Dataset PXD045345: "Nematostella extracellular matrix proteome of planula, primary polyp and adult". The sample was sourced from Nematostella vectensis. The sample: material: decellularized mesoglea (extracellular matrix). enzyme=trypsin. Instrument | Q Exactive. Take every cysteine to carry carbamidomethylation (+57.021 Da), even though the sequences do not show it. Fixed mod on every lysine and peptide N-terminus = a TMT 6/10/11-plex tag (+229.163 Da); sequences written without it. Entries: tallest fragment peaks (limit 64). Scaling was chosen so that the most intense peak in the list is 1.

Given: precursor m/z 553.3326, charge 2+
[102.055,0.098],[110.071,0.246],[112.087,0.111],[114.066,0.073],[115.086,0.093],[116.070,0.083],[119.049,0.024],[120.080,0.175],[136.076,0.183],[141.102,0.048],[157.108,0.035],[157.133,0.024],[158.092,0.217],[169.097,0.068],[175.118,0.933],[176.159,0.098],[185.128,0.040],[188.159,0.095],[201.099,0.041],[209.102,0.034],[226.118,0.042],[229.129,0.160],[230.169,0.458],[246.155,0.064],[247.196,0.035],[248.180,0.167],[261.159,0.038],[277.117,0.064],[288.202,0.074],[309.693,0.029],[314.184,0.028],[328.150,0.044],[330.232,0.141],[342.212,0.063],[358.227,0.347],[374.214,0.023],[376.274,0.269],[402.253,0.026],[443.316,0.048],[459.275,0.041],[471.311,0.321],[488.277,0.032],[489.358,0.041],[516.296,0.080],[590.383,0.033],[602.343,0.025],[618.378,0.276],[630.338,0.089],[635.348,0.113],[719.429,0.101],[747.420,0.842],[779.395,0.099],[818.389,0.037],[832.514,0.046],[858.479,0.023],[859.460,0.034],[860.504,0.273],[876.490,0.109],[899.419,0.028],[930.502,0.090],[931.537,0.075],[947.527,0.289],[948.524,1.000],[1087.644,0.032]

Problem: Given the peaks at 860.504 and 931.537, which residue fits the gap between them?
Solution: The residue matching the gap of 71.033 is alanine (A), residue mass 71.037.

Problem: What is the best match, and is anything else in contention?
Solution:
* QLFELAR, probable, 95%

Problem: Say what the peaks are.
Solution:
E immonium 102.06
R-NH3 immonium 112.09
F immonium 120.08
y1-H2O 157.11
LA-CO internal 157.13
y1-NH3 158.09
y1 175.12
LA internal 185.13
y2-NH3 229.13
whole tag 230.17
y2 246.16
LF internal 261.16
FE internal 277.12
a1 330.23
y3-NH3 342.21
b1 358.23
a2 443.32
b2 471.31
y4 488.28
a3 590.38
b3 618.38
y5 635.35
a4 719.43
b4 747.42
a5 832.51
b5 860.50
b6 931.54

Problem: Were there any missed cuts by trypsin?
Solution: Missed cleavages: none.

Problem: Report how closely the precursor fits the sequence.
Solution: Calc. m/z 553.3320, error +1.1 ppm.

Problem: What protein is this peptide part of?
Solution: vesicle-fusing ATPase (NEMVEDRAFT_v1g245819, A7SK75), residues 216 to 222.

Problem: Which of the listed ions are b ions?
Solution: b1, b2, b3, b4, b5 and b6.